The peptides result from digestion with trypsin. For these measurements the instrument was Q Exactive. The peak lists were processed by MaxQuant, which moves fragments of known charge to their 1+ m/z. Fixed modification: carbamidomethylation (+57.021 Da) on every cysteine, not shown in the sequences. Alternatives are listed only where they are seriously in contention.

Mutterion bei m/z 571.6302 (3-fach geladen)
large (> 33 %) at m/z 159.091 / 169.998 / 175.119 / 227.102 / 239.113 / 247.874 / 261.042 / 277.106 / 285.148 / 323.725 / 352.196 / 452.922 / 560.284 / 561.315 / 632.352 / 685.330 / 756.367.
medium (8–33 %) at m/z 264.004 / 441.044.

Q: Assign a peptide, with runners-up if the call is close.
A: THIADFAPEVAWVTR (confidence 0.99)

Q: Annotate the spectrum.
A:
imm(W)	159.09
y1	175.12
int(PE)	227.10
b2	239.11
b3	352.20
y4	561.32
y5	632.35
b6	685.33
b7	756.37